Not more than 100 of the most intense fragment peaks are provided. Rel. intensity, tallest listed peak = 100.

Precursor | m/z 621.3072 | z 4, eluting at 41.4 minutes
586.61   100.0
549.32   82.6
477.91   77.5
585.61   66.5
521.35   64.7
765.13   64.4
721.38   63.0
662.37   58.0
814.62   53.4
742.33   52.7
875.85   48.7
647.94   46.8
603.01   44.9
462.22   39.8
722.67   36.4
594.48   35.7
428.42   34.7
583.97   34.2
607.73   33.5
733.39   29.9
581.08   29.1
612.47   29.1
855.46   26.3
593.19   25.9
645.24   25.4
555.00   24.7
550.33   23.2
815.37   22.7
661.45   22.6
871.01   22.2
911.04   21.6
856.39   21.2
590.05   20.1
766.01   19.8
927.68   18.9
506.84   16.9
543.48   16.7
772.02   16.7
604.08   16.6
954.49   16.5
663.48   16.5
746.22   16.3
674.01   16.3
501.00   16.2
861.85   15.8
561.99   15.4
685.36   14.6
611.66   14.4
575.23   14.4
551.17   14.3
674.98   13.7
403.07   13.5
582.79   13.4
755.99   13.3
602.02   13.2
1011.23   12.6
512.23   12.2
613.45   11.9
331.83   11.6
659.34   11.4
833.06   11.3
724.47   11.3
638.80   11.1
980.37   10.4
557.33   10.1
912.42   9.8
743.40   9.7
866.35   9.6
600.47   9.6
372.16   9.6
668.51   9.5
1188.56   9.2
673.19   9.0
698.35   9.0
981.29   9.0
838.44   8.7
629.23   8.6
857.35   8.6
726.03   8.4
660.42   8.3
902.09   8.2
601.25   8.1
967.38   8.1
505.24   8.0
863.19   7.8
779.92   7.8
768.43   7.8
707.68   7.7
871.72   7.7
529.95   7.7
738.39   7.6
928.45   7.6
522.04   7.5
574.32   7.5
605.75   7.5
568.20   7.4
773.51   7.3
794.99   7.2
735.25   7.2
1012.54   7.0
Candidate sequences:
* TAEGQAALIVSFMEDDAALSDSIK (90%)
Mods: none; Molecular formula: C106H172N26O40S; Intensity explained: 36%; Bond coverage: 10 of 23; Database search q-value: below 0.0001; Protein: MFS transporter (B2M23_17645, A0AAC9QWU7); Location: 172-195; Observed mass: 2481.200 Da; Stretches of unproven order: T1-A7, M13-A17, D21-K24
Assigned peaks: 462.22 [y4], 549.32 [y5], 662.37 [y6], 331.83 [y6²⁺], 733.39 [y7], 647.94 [y12²⁺], 721.38 [y13²⁺], 765.13 [y14²⁺], 814.62 [y15²⁺], 871.01 [y16²⁺], 927.68 [y17²⁺], 629.23 [b7], 742.33 [b8], 855.46 [b9], 954.49 [b10], 1188.56 [b12], 875.85 [b17²⁺], 911.04 [b18²⁺], 967.38 [b19²⁺], 1011.23 [b20²⁺], 838.44 [b9-NH3], 773.51 [b15-H2O²⁺], 550.33 [y5+i], 663.48 [y6+i], 743.40 [b8+i]

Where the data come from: organism=Eubacterium limosum. Recorded for this sample: strain: ATCC 8486; genome: CP019962.1; material: cells; treatment: gamma-butyrobetaine as growth substrate; dose: 50 mM; medium: defined anaerobic low salt medium. Protease for the digest: trypsin. Acquired on Orbitrap Fusion. The fragment scans are low resolution (about ±0.5 m/z).